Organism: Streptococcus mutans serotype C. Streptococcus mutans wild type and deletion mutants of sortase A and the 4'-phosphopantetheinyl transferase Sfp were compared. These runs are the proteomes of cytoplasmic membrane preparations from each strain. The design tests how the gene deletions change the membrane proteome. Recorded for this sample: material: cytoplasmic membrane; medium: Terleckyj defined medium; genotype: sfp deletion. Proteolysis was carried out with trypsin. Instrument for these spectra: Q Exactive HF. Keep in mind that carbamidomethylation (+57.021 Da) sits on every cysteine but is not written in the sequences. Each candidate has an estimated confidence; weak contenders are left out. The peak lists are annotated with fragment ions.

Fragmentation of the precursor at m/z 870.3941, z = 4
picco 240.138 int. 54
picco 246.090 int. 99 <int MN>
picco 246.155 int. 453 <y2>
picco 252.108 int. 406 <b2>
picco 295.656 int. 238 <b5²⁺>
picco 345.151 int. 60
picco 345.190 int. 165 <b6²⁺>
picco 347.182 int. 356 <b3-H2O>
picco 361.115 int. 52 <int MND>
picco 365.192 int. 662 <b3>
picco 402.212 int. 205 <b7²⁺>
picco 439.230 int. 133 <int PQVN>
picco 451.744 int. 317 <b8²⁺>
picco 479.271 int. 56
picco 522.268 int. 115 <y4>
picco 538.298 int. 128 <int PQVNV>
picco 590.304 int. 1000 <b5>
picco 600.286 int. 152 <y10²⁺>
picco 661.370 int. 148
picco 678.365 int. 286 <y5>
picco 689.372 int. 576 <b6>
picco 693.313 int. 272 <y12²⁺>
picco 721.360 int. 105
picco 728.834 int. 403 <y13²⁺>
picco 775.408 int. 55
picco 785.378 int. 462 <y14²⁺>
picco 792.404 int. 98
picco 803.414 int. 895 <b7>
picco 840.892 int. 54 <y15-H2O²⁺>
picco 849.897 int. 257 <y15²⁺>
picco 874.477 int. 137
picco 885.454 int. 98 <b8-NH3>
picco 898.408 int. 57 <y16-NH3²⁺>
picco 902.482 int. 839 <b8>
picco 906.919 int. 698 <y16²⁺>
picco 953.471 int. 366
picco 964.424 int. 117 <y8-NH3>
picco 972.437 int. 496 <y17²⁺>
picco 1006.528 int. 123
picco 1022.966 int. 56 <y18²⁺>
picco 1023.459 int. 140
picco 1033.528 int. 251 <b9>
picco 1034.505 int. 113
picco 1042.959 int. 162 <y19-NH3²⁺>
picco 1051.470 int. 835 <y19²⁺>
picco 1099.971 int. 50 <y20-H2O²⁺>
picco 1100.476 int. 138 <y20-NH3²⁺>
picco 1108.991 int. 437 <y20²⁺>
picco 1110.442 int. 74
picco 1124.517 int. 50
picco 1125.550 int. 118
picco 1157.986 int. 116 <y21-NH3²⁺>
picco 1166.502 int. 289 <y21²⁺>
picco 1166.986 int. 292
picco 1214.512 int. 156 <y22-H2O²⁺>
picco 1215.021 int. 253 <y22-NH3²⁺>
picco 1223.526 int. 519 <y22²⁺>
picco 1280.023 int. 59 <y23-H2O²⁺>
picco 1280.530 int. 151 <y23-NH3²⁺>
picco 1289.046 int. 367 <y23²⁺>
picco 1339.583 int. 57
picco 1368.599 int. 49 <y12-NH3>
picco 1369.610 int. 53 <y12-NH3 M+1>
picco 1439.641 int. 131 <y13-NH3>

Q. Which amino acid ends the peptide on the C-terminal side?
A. R, that is, arginine.

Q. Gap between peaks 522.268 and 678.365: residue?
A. The spacing comes out at 156.097. That corresponds to arginine (R), residue mass 156.101.

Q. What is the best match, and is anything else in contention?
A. HNLPQVNVMNDDGTMNELAGEFAGMDRFEAR, 0.99